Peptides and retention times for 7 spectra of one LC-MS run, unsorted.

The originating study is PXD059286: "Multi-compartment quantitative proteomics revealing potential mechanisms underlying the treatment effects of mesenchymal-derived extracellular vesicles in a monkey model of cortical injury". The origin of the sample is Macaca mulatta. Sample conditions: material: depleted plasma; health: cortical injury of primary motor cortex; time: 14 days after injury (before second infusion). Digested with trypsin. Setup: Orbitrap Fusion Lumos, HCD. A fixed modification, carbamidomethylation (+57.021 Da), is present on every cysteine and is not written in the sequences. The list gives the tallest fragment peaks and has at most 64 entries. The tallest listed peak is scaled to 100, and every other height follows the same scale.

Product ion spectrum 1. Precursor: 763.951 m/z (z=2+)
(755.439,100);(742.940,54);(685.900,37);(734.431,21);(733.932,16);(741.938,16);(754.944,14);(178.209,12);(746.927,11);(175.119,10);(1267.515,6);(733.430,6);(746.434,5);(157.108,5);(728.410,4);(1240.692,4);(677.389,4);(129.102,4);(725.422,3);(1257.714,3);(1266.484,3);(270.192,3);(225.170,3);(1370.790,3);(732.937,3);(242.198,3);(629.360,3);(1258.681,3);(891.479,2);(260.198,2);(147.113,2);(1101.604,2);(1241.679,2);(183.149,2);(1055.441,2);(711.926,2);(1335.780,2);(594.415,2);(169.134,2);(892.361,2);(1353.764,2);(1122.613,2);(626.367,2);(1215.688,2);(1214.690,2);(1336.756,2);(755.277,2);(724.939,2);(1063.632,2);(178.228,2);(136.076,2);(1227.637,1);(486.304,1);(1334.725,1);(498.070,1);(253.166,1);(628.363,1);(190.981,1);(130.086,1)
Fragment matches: y1 +R 175.119; y7 728.410; y8 +Y 891.479; y11 +PLR 1257.714; y11^2 629.360; y12 +I 1370.790; y12^2 685.900; b2 +RI 270.192; b11^2 626.367; y1-H2O 157.108; y11-NH3 1240.692; y12-NH3 1353.764; y12-NH3^2 677.389; b2-NH3 253.166; b9-H2O 1063.632; a2 242.198; prec-H2O^2 754.944; prec-NH3^2 755.439; immonium Y 136.076
Top candidate: RIPLRYPNAGLTR (prob. 98%)
Elution time: 46.1 minutes

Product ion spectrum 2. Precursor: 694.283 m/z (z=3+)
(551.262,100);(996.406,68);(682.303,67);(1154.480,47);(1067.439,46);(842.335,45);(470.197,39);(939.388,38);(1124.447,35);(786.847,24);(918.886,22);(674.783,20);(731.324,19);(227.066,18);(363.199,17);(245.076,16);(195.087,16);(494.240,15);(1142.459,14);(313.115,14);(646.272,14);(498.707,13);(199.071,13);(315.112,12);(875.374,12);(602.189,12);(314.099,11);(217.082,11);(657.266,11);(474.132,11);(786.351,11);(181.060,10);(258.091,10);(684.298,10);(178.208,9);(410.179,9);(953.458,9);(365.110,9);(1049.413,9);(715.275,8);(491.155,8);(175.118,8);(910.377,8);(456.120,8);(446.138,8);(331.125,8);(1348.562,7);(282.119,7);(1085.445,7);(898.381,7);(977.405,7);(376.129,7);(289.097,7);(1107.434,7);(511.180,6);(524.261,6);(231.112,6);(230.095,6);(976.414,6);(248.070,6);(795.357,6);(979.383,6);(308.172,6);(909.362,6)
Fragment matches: y1 +R 175.118; y3 +TS 363.199; y4 +M 494.240; y5 +G 551.262; y6 +M 682.303; y7 +C 842.335; y8 +P 939.388; y8^2 470.197; y9 +G 996.406; y9^2 498.707; y10 +A 1067.439; y11 +S 1154.480; y12^2 +H 646.272; y13 +G 1348.562; y13^2 674.783; y14^2 +L 731.324; y15^2 +Q 795.357; y16^2 +C 875.374; y17^2 +S 918.886; b2 +ED 245.076; b10 1085.445; b11 +G 1142.459; y9-NH3 979.383; y15-H2O^2 786.351; y15-NH3^2 786.847; y17-NH3^2 910.377; b2-H2O 227.066; b3-H2O 314.099; b4-H2O 474.132; b5-H2O 602.189; b6-H2O 715.275; b8-H2O 909.362; b11-H2O 1124.447; a2 217.082; internal GH 195.087; internal PC-CO 230.095; internal SC 248.070; internal PC 258.091; internal GHS 282.119; internal CQ 289.097; internal LGH 308.172; internal GPC 315.112; internal SCQ 376.129; internal DSCQ 491.155
Top candidate: EDSCQLGHSAGPCMGMTSR (prob. 99%)
Elution time: 38.4 minutes

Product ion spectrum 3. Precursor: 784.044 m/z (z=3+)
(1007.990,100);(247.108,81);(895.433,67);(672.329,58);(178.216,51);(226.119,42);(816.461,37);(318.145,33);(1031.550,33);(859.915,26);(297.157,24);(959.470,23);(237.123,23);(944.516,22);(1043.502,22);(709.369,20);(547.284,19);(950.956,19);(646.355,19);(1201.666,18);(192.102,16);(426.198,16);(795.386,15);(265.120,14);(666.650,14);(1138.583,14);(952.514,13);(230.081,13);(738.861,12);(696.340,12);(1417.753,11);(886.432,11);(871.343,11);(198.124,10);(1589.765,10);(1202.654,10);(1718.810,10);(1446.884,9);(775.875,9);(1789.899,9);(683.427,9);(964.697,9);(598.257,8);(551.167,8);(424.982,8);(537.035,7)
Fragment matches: y4 547.284; y5 +V 646.355; y7 +GL 816.461; y8 +Q 944.516; y9 +S 1031.550; y11 +GL 1201.666; y13^2 +SE 709.369; y15 +GD 1589.765; y15^2 795.386; y16 +E 1718.810; y16^2 859.915; y17^2 +A 895.433; y18^2 +Q 959.470; y19^2 +P 1007.990; y19^3 672.329; y20^2 +A 1043.502; b2 +YT 265.120; y17-H2O^2 886.432; y18-NH3^2 950.956; b2-H2O 247.108; b3-H2O 318.145; a2 237.123; internal PQ-CO 198.124; internal PQ 226.119; internal APQ 297.157; internal PQAE 426.198
Top candidate: YTAPQAEGDSEGLSQGLVDREK (prob. 99%)
Elution time: 55.9 minutes

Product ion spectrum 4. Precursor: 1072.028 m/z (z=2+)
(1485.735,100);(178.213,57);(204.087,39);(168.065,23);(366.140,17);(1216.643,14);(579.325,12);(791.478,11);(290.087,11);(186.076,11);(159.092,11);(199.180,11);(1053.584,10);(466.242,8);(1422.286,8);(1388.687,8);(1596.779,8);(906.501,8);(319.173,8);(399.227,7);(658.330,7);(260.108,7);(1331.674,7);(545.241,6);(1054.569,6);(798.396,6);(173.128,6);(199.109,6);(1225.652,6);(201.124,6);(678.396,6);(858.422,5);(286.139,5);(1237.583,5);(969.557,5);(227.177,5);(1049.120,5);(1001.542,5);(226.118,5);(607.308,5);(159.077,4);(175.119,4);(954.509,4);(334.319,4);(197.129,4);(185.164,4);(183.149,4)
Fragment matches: y1 +R 175.119; y3 +GS 319.173; y4 +F 466.242; y5 +L 579.325; y6 +V 678.396; y7 +L 791.478; y8 +D 906.501; y9 +F 1053.584; y10 +Y 1216.643; y11 +D 1331.674; y12 +G 1388.687; y13 +P 1485.735; b2 +IL 227.177; b4 +GD 399.227; b6 +MQ 658.330; y14-NH3 1596.779; y14-H2O^2 798.396; a2 199.180; internal QP 226.118; internal MQ 260.108; internal LGD 286.139
Top candidate: ILGDMQPGDYFDLVLFGSR (prob. 99%)
Elution time: 145.1 minutes

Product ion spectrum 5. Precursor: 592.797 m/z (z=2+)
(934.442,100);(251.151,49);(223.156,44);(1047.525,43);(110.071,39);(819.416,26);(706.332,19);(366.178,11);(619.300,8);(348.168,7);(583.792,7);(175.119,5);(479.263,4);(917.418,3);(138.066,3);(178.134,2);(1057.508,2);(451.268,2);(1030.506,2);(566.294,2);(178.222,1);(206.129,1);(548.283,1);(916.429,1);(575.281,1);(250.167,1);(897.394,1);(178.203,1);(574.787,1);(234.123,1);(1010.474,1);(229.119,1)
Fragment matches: y1 +R 175.119; y5 619.300; y6 +S 706.332; y7 +L 819.416; y8 +D 934.442; y9 +L 1047.525; b2 +HL 251.151; b3 +D 366.178; b4 +L 479.263; b5 +S 566.294; b8 +GNC 897.394; b9 +L 1010.474; y8-H2O 916.429; y8-NH3 917.418; y9-NH3 1030.506; b3-H2O 348.168; b5-H2O 548.283; a2 223.156; a4 451.268; prec-H2O^2 583.792; internal LD 229.119; immonium H 110.071
Top candidate: HLDLSGNCLR (prob. 99%)
Elution time: 40.2 minutes

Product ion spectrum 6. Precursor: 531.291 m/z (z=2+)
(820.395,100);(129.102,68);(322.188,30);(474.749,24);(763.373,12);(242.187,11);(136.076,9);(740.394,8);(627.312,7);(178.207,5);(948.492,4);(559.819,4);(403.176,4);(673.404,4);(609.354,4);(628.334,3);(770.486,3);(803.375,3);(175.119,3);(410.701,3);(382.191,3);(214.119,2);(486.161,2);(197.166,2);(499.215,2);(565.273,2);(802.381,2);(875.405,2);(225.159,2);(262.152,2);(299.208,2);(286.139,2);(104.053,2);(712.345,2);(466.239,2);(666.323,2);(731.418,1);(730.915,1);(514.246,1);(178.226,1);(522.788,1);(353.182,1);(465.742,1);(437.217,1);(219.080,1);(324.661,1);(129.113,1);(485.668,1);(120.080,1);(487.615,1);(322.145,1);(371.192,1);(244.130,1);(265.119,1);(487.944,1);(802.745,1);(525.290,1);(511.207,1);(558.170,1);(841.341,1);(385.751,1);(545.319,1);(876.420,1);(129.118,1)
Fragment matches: y1 +R 175.119; y2 +F 322.188; y3 +D 437.217; y4 +Q 565.273; y5 +T 666.323; y6 +P 763.373; y6^2 382.191; y7 +G 820.395; y7^2 410.701; y8 +K 948.492; y8^2 474.749; b2 +IK 242.187; b3 +G 299.208; b7 740.394; y5-H2O^2 324.661; y7-H2O 802.381; y7-NH3 803.375; y8-H2O^2 465.742; y8-NH3^2 466.239; b2-NH3 225.159; immonium F 120.080; immonium R 129.113
Top candidate: IKGPTQDFR (prob. 99%)
Elution time: 28.8 minutes

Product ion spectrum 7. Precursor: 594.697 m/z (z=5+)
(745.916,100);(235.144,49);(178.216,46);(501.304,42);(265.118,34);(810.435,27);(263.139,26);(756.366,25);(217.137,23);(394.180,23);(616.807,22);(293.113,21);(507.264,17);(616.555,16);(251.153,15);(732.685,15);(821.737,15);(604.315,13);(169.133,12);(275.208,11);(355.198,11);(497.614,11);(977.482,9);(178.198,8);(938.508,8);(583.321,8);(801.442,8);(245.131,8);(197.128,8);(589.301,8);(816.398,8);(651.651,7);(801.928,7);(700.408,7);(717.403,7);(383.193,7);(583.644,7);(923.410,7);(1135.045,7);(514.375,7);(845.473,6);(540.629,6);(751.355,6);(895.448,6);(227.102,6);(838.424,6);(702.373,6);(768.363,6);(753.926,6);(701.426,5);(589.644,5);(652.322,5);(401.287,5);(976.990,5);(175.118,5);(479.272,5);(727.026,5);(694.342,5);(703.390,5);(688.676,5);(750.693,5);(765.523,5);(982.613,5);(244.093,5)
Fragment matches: y2 +KK 275.208; y4 +PE 501.304; y4^2 251.153; y6 +TV 701.426; y8 +GS 845.473; y14^2 838.424; y15^2 +N 895.448; y16^2 +Y 976.990; y16^3 651.651; y17^3 +Q 694.342; y18^3 +D 732.685; y19^3 +A 756.366; y21^3 +PV 821.737; b2 +YV 263.139; b3 +M 394.180; b4 +L 507.264; b5 +P 604.315; b6 +V 703.390; b2-H2O 245.131; a2 235.144; a4 479.272; internal PEK 355.198; internal PVAD 383.193
Top candidate: YVMLPVADQYNCIKHYEGSTVPEKK (prob. 99%)
Elution time: 76.6 minutes